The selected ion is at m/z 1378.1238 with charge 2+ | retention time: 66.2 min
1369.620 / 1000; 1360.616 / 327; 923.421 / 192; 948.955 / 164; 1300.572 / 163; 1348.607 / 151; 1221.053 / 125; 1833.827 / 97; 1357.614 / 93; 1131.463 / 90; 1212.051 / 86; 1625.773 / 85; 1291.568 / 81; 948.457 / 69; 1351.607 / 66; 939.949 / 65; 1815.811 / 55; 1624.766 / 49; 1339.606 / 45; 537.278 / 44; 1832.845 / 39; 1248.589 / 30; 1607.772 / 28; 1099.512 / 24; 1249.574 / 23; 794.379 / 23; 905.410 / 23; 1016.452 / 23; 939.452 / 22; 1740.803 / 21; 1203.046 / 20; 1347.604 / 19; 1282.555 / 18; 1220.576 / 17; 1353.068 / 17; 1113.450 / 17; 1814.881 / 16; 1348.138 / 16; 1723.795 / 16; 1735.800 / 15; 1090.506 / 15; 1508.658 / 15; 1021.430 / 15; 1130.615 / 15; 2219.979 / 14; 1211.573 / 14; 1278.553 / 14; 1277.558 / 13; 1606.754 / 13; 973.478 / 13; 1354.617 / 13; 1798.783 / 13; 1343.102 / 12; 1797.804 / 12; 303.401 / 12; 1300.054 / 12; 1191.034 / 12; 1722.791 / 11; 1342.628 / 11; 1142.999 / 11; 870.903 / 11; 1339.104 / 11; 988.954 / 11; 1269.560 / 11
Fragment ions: 537.278 (y4), 794.379 (y6), 923.421 (y7), 1248.589 (y10), 1624.766 (y13), 948.457 (y15^2), 1016.452 (b8), 1131.463 (b9), 1832.845 (b15), 905.410 (y7-H2O), 1021.430 (y8-NH3), 1606.754 (y13-H2O), 1607.772 (y13-NH3), 1722.791 (y14-NH3), 939.452 (y15-H2O^2), 939.949 (y15-NH3^2), 1090.506 (y17-NH3^2), 1212.051 (y19-NH3^2), 1269.560 (y20-NH3^2), 1113.450 (b9-H2O), 1815.811 (b15-NH3), 1282.555 (b21-NH3^2), 1369.620 (parent-NH3^2), 1625.773 (y13 M+1), 1723.795 (y14-NH3 M+1)
Candidates, best first:
* SLDNEWDRDYGRPLDEQESQFR 90%
Chemical formula: C117H171N35O43; Theoretical neutral mass: 2754.2270 Da; Precursor error: +2.2 ppm; Bonds covered: 7 of 21; Protein: YLP motif-containing protein 1 (YLPM1, P49750); Position in protein: 1303-1324; Organism: Homo sapiens; Measured neutral mass: 2754.233 Da; Stretches of unproven order: S1-D7, Y10-R12, P13-D15, Q17-E18, S19-R22

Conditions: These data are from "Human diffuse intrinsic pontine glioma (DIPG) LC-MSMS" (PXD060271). The biological material was derived from Homo sapiens. Conditions of this sample: material: cells; extract: anti-Flag immunoprecipitation. The peptides result from digestion with trypsin. Fragmentation by HCD; spectra measured on Q Exactive HF.